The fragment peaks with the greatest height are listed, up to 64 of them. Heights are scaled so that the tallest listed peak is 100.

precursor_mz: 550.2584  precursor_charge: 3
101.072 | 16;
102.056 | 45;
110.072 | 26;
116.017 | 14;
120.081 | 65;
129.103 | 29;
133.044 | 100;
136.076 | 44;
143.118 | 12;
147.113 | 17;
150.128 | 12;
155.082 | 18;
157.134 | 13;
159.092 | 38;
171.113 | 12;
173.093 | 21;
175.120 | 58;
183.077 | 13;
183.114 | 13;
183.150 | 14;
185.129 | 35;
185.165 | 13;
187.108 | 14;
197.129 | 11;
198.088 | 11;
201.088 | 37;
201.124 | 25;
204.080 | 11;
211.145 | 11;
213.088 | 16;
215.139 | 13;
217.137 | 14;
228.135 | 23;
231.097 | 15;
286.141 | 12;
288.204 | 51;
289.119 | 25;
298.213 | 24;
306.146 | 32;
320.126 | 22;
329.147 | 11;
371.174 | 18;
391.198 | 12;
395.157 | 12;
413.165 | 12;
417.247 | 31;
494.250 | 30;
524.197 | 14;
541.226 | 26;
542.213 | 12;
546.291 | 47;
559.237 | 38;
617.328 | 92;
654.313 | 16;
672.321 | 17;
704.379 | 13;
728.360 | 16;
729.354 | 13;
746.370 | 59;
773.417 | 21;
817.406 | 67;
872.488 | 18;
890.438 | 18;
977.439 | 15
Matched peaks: 133.044 = imm. C(cam), 617.328 = y5, 817.406 = y7, 746.370 = y6, 175.120 = y1, 288.204 = y2, 546.291 = y4, 102.056 = imm. E, 559.237 = b5, 417.247 = y3, 541.226 = b5-H2O, 672.321 = b6, 654.313 = b6-H2O, 101.072 = a1, 728.360 = y6-H2O, 977.439 = y8, 183.077 = b2-NH3, 413.165 = b4-NH3, 542.213 = b5-NH3, 329.147 = b3
Likeliest peptide: QAETELC[Carbamidomethyl]AEAEELR
Conf.: confident, 99%
Cleavages seen: 10 of 13 | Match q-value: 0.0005 | Protein match: Myosin-9 (MYH9, P35579) | Protein positions: 890-903 | Taxon: Homo sapiens | Specificity: one end was not made by the enzyme | Order not shown by the fragments: Q1-E3, T4-E5

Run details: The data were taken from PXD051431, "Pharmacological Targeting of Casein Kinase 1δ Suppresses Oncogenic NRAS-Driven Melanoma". The sample derives from Homo sapiens. Sample details: strain: SK-MEL-103; material: cells; treatment: bait: FLAG-S-NRAS Q61R; extract: tandem affinity purification (anti-FLAG then S-protein). Enzymatic digestion was performed using trypsin. Instrument used: Q Exactive. Fragmentation used: HCD.